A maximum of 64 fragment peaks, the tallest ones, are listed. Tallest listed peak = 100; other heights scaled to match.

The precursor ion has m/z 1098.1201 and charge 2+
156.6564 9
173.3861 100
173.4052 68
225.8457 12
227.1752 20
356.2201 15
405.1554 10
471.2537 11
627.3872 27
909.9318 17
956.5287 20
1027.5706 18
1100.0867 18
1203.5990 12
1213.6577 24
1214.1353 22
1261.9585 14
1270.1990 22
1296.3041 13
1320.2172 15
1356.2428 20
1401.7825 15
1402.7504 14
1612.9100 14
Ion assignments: 627.3872 y6, 956.5287 y9 +TVE, 1027.5706 y10 +A, 1401.7825 y13 +NFI, 227.1752 b2 +IL, 356.2201 b3 +E
Shortlist:
#1 ILEIDPINFIATVEPGVINK: 90%
Modifications: none | Theoretical neutral mass: 2194.2249 Da | Matched intensity: 22% | Backbone bonds with an ion: 6 of 19 | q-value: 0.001 | Observed mass: 2194.226 Da | Residues whose order the peaks leave open: I4-I7, N8-I10, T12-E14, P15-K20

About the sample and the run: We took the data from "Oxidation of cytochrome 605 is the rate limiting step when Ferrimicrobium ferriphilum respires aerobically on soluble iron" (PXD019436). Sampled organism(s): Ferrimicrobium acidiphilum DSM 19497. Experimental condition: run type: fraction series; strain: DSM 19497; material: cells; fraction: basic reverse phase fraction 03. The protease used was trypsin. Spectra were recorded on Orbitrap Fusion using HCD fragmentation.